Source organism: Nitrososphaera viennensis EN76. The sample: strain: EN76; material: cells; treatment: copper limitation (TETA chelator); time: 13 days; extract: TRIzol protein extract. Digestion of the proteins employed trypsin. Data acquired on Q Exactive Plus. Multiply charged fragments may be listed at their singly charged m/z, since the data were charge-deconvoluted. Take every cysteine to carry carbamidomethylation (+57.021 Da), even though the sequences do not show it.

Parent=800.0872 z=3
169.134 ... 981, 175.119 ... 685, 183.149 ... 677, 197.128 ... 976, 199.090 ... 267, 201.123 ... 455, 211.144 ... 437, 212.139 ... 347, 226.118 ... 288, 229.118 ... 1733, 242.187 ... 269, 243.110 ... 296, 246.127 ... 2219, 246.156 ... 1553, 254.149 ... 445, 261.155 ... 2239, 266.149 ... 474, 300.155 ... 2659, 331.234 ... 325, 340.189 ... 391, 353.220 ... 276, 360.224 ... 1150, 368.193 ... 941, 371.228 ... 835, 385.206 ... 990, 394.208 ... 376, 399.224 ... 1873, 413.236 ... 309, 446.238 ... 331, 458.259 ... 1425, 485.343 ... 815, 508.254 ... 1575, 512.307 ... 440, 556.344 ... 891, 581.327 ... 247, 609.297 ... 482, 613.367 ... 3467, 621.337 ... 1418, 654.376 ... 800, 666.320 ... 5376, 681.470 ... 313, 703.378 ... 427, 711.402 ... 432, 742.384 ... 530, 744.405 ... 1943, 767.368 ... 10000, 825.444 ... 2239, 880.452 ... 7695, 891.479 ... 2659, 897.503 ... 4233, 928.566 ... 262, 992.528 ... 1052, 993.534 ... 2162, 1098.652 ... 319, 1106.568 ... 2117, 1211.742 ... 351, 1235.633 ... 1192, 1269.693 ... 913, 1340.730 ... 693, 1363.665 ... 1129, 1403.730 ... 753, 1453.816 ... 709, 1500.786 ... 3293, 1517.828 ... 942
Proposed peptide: TKDLPVGNPLEQNTFMGPVVNK
Conf.: 0.99
PTMs: none | Theoretical neutral mass: 2397.2362 Da | Precursor mass error: +1.5 ppm | Bonds covered: 13 of 21 | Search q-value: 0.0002 | Protein match: L-glutamate gamma-semialdehyde dehydrogenase (rocA, A0A060HLX1) | Location: 343-364 | Order not fixed by the main ion series: T1-L4, P5-V6, P9-L10, E11-Q12, P18-V19, N21-K22
Fragment annotation:
mz,ion
613.367,y6
891.479,y8
261.155,y2
825.444,b8
1106.568,y10
744.405,y7
458.259,b4
360.224,y3
1363.665,y12
992.528,y9
368.193,internal PVGN
556.344,y5
654.376,b6
609.297,y11-NH3(2+)
254.149,internal PVG
711.402,b7
340.189,internal PLE
212.139,b2-H2O
446.238,y8(2+)
353.220,internal GPVV